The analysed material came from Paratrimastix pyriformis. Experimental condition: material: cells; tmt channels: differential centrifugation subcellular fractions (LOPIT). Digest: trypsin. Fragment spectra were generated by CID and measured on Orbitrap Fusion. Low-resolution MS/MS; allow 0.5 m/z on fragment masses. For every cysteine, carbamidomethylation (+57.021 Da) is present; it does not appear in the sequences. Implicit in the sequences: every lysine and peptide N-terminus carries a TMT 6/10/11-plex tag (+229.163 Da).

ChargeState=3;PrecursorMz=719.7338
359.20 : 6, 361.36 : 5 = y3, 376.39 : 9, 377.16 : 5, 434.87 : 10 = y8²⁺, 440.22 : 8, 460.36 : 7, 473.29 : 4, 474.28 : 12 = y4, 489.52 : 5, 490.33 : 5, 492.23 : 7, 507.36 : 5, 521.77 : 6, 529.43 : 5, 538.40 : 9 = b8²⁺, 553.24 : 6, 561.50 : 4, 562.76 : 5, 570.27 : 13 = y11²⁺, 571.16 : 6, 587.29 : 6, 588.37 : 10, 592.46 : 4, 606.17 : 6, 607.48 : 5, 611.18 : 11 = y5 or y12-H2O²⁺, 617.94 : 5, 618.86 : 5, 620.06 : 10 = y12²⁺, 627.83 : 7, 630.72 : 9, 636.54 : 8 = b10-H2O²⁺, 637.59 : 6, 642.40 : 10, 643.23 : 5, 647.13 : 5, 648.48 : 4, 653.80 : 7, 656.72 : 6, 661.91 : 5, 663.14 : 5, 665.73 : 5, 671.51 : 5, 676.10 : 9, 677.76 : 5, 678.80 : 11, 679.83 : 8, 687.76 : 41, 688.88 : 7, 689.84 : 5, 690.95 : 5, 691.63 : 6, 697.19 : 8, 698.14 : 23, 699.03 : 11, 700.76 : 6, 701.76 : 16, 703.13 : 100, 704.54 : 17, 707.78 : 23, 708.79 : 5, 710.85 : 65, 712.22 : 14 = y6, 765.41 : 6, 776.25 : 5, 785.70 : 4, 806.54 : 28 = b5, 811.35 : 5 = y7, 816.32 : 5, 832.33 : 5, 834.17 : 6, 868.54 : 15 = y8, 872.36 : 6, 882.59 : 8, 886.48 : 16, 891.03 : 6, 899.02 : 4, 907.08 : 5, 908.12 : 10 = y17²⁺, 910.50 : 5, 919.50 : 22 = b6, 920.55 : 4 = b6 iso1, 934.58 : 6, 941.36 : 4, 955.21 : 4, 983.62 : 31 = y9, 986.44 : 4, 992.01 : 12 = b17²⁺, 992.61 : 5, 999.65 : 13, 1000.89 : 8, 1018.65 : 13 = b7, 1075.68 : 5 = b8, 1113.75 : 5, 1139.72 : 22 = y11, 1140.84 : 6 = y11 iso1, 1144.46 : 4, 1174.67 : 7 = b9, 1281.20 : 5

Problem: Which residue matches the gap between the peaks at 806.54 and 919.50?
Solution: The gap is 112.96, which matches leucine or isoleucine (L/I), residue mass 113.08.

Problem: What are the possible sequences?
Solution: IFTTNLVGVDGVTHIADR
How sure: 99%

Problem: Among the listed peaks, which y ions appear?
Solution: y3, y4, y6, y7, y8, y9, y11, y12 and y17.

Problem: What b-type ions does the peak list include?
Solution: b5, b6, b7, b8, b9 and b17.

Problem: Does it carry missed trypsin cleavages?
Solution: It has none.

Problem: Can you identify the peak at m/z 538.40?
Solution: The peak at m/z 538.40 is the ion b8²⁺, which here means the first 8 residues (IFTTNLVG), charge 2+.